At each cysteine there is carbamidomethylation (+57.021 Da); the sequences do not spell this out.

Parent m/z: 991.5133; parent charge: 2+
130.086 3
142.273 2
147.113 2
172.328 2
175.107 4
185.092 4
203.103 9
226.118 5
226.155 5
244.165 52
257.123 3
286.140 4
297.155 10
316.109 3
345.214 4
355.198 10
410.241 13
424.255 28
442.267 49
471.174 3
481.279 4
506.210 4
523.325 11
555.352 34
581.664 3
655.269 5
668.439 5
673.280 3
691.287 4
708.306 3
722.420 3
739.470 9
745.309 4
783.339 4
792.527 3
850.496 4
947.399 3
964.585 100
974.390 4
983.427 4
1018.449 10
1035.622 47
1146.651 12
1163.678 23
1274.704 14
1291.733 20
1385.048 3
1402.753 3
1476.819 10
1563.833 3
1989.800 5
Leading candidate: TTTDSGQQQAPQALLPTPK 99%
Elemental formula: C84H140N24O31 | Mass error: +0.2 ppm | Backbone bonds with an ion: 13 of 18 | Protein: RNA helicase (LOC113500999, A0A7E5WAT2) | Location: 577-595 | Species: Trichoplusia ni | Measured neutral mass: 1981.012 Da | Order taken from the database: T3-S5, G6-Q7, P11-Q12
Peak annotations:
130.086  y1-NH3+
147.113  y1+
175.107  a2+
185.092  b2-H2O+
203.103  b2+
226.118  internal PQ
226.155  y2-H2O+
244.165  y2+
257.123  internal QQ
286.140  b3-H2O+
297.155  internal QAP
345.214  y3+
410.241  internal PQAL
424.255  y4-H2O+
442.267  y4+
506.210  b5+
523.325  internal PQALL
555.352  y5+
668.439  y6+
673.280  b7-H2O+
691.287  b7+
739.470  y7+
850.496  y8-NH3+
947.399  b9+
964.585  y9+
1018.449  b10+
1035.622  y10+
1146.651  y11-NH3+
1163.678  y11+
1274.704  y12-NH3+
1291.733  y12+
1476.819  y14+

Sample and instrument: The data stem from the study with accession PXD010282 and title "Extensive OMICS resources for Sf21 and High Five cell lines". The study covers Spodoptera frugiperda and Trichoplusia ni. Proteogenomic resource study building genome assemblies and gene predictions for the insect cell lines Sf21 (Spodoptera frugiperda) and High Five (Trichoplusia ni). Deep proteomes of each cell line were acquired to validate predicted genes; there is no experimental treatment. Recorded for this sample: strain: High Five; material: cells; extract: tryptic peptides, high pH reversed-phase prefractionated; method: MaxQuant Andromeda peak list, HCD FTMS. Protein digestion was performed with trypsin. Note that fragments of known charge are reported as if singly charged.